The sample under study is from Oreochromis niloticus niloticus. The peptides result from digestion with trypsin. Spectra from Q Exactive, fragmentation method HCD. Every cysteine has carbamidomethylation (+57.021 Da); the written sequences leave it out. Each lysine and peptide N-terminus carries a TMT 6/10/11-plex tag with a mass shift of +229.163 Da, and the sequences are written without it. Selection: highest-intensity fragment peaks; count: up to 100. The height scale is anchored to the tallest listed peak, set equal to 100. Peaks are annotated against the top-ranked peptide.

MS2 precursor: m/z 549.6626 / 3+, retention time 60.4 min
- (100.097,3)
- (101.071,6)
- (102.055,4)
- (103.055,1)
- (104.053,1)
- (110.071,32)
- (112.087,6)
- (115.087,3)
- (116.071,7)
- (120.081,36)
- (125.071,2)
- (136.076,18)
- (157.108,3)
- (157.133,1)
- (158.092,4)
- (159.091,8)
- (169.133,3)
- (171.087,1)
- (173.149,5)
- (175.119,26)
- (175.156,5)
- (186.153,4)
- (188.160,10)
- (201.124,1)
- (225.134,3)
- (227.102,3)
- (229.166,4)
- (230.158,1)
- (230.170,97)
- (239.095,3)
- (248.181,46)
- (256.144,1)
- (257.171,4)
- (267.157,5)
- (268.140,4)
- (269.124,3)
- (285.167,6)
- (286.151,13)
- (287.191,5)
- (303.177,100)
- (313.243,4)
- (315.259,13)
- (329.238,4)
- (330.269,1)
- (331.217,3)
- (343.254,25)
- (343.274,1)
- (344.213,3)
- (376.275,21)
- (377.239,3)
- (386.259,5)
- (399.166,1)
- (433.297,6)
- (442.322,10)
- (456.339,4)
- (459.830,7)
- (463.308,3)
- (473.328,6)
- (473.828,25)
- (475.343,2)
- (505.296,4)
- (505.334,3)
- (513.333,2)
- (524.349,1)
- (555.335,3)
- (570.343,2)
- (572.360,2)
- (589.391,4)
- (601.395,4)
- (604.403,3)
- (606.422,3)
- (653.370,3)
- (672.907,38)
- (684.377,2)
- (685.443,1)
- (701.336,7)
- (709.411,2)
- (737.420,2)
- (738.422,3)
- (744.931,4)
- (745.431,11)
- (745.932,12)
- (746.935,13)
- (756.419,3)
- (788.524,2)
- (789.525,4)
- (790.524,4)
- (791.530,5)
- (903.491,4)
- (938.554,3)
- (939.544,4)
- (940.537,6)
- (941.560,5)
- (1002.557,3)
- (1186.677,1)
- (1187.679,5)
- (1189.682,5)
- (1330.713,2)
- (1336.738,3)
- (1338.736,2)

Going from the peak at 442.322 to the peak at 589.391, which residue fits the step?
The observed gap, 147.069, agrees with the residue mass of phenylalanine (F), 147.068.

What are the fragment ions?
175.12 y1 +R, 303.18 y2 +Q, 701.34 y5 +PWD, 343.25 b1 +L, 442.32 b2 +V, 589.39 b3 +F, 473.83 b4(2+) +K, 672.91 b7(2+) +PWD, 157.11 y1-18, 158.09 y1-17, 285.17 y2-18, 286.15 y2-17, 315.26 a1, 399.17 int(PWD), 604.40 int(VFK), 756.42 int(KPWD), 101.07 imm Q, 112.09 imm R-17, 120.08 imm F, 159.09 imm W, 230.17 cleaved tag

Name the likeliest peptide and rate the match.
LVFKPWDQR
Reliability: very strong

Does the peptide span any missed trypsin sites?
There are none.